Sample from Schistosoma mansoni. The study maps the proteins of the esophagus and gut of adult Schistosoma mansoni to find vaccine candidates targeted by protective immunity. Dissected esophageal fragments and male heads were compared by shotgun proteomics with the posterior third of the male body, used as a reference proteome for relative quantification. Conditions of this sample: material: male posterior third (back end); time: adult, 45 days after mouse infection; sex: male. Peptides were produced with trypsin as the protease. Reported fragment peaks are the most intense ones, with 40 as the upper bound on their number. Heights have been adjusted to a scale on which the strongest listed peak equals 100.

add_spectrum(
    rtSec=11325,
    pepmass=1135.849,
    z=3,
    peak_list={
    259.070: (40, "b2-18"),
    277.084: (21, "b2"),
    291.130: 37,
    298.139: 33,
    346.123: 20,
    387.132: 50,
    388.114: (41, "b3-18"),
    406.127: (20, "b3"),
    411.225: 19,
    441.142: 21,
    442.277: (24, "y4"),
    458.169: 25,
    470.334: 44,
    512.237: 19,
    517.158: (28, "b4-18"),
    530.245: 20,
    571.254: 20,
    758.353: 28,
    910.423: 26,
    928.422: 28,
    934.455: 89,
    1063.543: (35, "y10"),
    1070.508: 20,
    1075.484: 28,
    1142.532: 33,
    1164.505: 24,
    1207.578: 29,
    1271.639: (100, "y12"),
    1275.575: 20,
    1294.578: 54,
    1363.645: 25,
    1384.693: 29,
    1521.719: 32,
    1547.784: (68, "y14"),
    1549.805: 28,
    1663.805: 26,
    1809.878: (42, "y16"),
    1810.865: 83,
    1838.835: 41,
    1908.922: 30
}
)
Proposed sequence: EM(+15.99)EEIESNYQEVVFDYLHATAYQGTPLGR (0.90)
Modifications: oxidation on M2; Bonds covered: 7 of 28; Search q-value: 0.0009; Organism: Schistosoma mansoni; Precursor neutral mass: 3404.525 Da